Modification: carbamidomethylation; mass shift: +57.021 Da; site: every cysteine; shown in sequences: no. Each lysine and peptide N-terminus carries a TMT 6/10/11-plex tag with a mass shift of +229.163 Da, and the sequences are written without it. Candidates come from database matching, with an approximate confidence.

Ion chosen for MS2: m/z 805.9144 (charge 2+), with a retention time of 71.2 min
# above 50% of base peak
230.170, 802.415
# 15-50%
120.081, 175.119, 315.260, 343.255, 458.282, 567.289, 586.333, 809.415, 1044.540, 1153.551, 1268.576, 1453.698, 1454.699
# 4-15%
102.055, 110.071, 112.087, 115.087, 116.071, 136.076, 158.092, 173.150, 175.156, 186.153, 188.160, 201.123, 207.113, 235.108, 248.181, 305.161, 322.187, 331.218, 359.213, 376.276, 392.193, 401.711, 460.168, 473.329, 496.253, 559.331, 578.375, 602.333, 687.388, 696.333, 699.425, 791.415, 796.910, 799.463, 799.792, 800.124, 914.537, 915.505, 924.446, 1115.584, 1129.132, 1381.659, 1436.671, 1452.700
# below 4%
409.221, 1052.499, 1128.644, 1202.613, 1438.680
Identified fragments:
175.119 y1 +R
322.187 y2 +F
409.221 y3 +S
496.253 y4 +S
567.289 y5 +A
696.333 y6 +E
809.415 y7 +I
924.446 y8 +D
1052.499 y9 +Q
1153.551 y10 +T
1268.576 y11 +D
343.255 b1 +I
458.282 b2 +D
559.331 b3 +T
687.388 b4 +Q
802.415 b5 +D
915.505 b6 +I
1044.540 b7 +E
1115.584 b8 +A
1202.613 b9 +S
158.092 y1-NH3
305.161 y2-NH3
392.193 y3-NH3
315.260 a1
796.910 prec-H2O(2+)
207.113 SF-CO internal
235.108 SF internal
460.168 DTQD internal
102.055 immonium E
112.087 immonium R-NH3
120.081 immonium F
230.170 tag ion
ID: IDTQDIEASSFR, probability 0.99
Molecular formula: C66[13C]4H112N17[15N]O25
Theoretical neutral mass: 1609.8151 Da
Precursor error: -0.5 ppm
Share of listed intensity explained: 68%

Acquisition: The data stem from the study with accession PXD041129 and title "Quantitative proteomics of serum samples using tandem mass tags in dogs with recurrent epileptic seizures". Species sampled: Canis lupus. Sample details: material: serum. The sample was digested using trypsin. The instrument in this experiment was Q Exactive.